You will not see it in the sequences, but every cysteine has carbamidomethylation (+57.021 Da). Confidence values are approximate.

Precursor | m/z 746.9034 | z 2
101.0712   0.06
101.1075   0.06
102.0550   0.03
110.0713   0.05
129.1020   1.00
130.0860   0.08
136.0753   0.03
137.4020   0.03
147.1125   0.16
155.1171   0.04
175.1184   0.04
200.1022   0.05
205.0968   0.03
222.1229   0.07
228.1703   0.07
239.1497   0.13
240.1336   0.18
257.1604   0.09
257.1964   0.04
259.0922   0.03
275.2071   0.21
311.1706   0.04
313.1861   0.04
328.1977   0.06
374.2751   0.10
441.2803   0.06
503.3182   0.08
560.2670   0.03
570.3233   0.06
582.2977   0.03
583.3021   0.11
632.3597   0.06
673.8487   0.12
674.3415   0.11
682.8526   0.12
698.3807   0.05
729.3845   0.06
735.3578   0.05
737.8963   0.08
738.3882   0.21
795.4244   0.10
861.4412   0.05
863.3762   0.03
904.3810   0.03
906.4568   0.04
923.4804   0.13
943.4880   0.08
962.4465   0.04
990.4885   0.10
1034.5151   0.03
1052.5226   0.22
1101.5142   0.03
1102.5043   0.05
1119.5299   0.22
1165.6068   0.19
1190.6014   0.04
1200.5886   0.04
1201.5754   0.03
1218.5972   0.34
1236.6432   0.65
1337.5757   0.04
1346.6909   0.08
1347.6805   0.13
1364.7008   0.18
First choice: KQALEQYEEVKK
Match confidence: 0.99
Close rivals: none found
Formula: C66H109N17O22 | Theoretical neutral mass: 1491.7933 Da | Explained intensity: 91% | Bonds covered: 11 of 11 | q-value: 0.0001 | Species: Homo sapiens | Measured neutral mass: 1491.792 Da
Peak annotations:
101.0712   0.06 [immonium Q]
101.1075   0.06 [a1]
102.0550   0.03 [immonium E]
110.0713   0.05 [unassigned]
129.1020   1.00 [y1-H2O]
130.0860   0.08 [y1-NH3]
136.0753   0.03 [immonium Y]
137.4020   0.03 [unassigned]
147.1125   0.16 [y1]
155.1171   0.04 [unassigned]
175.1184   0.04 [unassigned]
200.1022   0.05 [internal QA]
205.0968   0.03 [unassigned]
222.1229   0.07 [unassigned]
228.1703   0.07 [internal VK]
239.1497   0.13 [b2-H2O]
240.1336   0.18 [b2-NH3]
257.1604   0.09 [b2]
257.1964   0.04 [y2-H2O]
259.0922   0.03 [internal EE]
275.2071   0.21 [y2]
311.1706   0.04 [b3-NH3]
313.1861   0.04 [internal QAL]
328.1977   0.06 [b3]
374.2751   0.10 [y3]
441.2803   0.06 [b4]
503.3182   0.08 [y4]
560.2670   0.03 [b9^2]
570.3233   0.06 [b5]
582.2977   0.03 [unassigned]
583.3021   0.11 [y9^2]
632.3597   0.06 [y5]
673.8487   0.12 [b11^2]
674.3415   0.11 [y11-NH3^2]
682.8526   0.12 [y11^2]
698.3807   0.05 [b6]
729.3845   0.06 [unassigned]
735.3578   0.05 [unassigned]
737.8963   0.08 [precursor-H2O^2]
738.3882   0.21 [precursor-NH3^2]
795.4244   0.10 [y6]
861.4412   0.05 [b7]
863.3762   0.03 [unassigned]
904.3810   0.03 [unassigned]
906.4568   0.04 [y7-NH3]
923.4804   0.13 [y7]
943.4880   0.08 [unassigned]
962.4465   0.04 [unassigned]
990.4885   0.10 [b8]
1034.5151   0.03 [y8-H2O]
1052.5226   0.22 [y8]
1101.5142   0.03 [b9-H2O]
1102.5043   0.05 [b9-NH3]
1119.5299   0.22 [b9]
1165.6068   0.19 [y9]
1190.6014   0.04 [a10]
1200.5886   0.04 [b10-H2O]
1201.5754   0.03 [b10-NH3]
1218.5972   0.34 [b10]
1236.6432   0.65 [y10]
1337.5757   0.04 [unassigned]
1346.6909   0.08 [b11]
1347.6805   0.13 [y11-NH3]
1364.7008   0.18 [y11]

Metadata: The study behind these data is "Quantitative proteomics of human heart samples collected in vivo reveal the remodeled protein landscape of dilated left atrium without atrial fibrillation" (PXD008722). The analysed material came from Homo sapiens. The sample: material: right atrium biopsy; clinical group: mitral valve regurgitation; fraction: 3. Protease for the digest: trypsin. Fragmentation by HCD; spectra measured on Q Exactive.